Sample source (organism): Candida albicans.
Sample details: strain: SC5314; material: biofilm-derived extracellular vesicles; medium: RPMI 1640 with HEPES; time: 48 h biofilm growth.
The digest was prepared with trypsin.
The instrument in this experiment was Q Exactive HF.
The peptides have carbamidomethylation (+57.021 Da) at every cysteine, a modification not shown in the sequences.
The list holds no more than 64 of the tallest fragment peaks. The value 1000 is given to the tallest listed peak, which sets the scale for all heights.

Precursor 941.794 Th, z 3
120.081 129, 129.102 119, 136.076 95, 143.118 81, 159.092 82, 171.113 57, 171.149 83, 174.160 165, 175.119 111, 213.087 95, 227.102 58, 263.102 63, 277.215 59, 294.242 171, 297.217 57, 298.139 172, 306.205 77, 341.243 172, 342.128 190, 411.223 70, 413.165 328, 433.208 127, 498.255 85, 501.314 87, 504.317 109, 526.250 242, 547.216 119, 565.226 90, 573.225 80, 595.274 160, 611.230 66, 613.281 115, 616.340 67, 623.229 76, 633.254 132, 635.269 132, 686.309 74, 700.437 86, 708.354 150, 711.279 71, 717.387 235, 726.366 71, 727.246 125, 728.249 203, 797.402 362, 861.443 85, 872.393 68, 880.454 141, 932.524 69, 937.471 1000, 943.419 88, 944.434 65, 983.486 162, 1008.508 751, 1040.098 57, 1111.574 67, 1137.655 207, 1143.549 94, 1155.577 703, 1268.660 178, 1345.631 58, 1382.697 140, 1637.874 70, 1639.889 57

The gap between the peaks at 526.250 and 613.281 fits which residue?
The match is serine (S): gap 87.031, residue mass 87.032.

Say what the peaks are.
mz,ion
175.119,y1
501.314,y4
616.340,y5
717.387,y6
880.454,y7
937.471,y8
1008.508,y9
1155.577,y10
1268.660,y11
1382.697,y12
213.087,b2
342.128,b3
413.165,b4
526.250,b5
613.281,b6
726.366,b7
797.402,b8
983.486,b9
595.274,b6-H2O
708.354,b7-H2O
498.255,a5
227.102,int(PE)
298.139,int(PEA)
411.223,int(PEAI)
120.081,imm. F
136.076,imm. Y
159.092,imm. W

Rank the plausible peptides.
DPEAISLAWSADGQNLFAGYTDNVIR
Posterior probability: 99%

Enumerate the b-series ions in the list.
b2, b3, b4, b5, b6, b7, b8 and b9.

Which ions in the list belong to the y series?
y1, y4, y5, y6, y7, y8, y9, y10, y11 and y12.

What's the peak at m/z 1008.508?
The identity of the m/z 1008.508 peak is y9: the last 9 residues (AGYTDNVIR), charge 1+.